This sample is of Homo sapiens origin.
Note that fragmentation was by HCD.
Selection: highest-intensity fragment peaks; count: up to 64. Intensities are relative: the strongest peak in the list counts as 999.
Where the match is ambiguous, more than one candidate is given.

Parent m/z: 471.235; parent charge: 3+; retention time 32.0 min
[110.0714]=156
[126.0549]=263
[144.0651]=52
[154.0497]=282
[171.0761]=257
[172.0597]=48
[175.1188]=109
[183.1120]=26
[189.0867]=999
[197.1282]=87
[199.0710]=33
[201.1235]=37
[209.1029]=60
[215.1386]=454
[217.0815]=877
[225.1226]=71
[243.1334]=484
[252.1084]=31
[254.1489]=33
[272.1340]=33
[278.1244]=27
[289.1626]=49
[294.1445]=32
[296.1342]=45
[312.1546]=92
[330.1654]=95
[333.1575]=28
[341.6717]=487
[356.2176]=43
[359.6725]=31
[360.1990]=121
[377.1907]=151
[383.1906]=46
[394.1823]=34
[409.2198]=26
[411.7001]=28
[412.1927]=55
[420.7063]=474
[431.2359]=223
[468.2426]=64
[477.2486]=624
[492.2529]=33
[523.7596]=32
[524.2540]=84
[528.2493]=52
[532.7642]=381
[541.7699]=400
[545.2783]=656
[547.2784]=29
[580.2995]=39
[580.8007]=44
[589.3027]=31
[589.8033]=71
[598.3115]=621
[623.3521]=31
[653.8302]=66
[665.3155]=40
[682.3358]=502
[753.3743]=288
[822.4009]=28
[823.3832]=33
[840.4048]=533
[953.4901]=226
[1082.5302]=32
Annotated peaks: 175.12 y1 +R; 289.16 y2 +N; 360.20 y3 +A; 431.24 y4 +A; 545.28 y5 +N; 682.34 y6 +H; 341.67 y6²⁺; 753.37 y7 +A; 377.19 y7²⁺; 840.40 y8 +S; 420.71 y8²⁺; 953.49 y9 +L; 477.25 y9²⁺; 1082.53 y10 +E; 541.77 y10²⁺; 598.31 y11²⁺ +L; 217.08 b2 +SE; 330.17 b3 +L; 272.13 y2-NH3; 528.25 y5-NH3; 665.32 y6-NH3; 333.16 y6-NH3²⁺; 822.40 y8-H2O; 823.38 y8-NH3; 411.70 y8-H2O²⁺; 412.19 y8-NH3²⁺; 468.24 y9-H2O²⁺; 532.76 y10-H2O²⁺; 589.30 y11-H2O²⁺; 589.80 y11-NH3²⁺; 653.83 y12-H2O²⁺; 199.07 b2-H2O; 312.15 b3-H2O; 189.09 a2; 183.11 internal-LS-H2O; 201.12 internal-LS; 209.10 internal-AH; 215.14 internal-EL-CO; 225.12 internal-EL-H2O; 243.13 internal-EL; 252.11 internal-HN; 278.12 internal-SAH-H2O; 296.13 internal-SAH; 356.22 internal-LEL; 394.18 internal-AHNA; 409.22 internal-LSAH; 110.07 immonium H
Possible peptides:
  SELELSAHNAANR: 99%
Bond coverage: 11 of 12; Protein: Amyloid beta precursor protein binding family B member 1 (APBB1, O00213); Position in protein: 118-130; Organism: Homo sapiens; Observed mass: 1410.683 Da; Order not shown by the fragments: S1-E2